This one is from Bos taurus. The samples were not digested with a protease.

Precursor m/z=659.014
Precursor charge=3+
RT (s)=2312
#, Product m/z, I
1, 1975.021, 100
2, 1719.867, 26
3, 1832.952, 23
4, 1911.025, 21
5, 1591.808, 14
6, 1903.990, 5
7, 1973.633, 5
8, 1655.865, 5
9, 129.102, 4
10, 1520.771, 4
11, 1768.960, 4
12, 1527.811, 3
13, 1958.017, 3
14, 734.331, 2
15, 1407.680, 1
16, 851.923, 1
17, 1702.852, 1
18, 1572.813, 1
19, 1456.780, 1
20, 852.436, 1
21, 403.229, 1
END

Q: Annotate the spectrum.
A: 403.23 = y3 +VRE | 734.33 = y6 +SDE | 1407.68 = y11 | 1520.77 = y12 +L | 1591.81 = y13 +A | 1719.87 = y14 +Q | 1832.95 = y15 +I | 1903.99 = y16 +A | 1572.81 = b14 | 1456.78 = y12-CH4SO | 1527.81 = y13-CH4SO | 1655.87 = y14-CH4SO | 1702.85 = y14-NH3 | 851.92 = y14-NH3²⁺ | 1768.96 = y15-CH4SO | 1975.02 = precursor

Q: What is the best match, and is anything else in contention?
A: AAIQALRKM[+15.9949]ELSDEVRE (prob. 99%)

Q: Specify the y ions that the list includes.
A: y3, y6, y11, y12, y13, y14, y15 and y16.

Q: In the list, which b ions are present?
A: b14.

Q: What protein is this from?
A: Apolipoprotein B (APOB, E1BNR0), residues 523 to 539.

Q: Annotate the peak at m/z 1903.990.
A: m/z 1903.990 is y16: the last 16 residues (AIQALRKMELSDEVRE), charge 1+.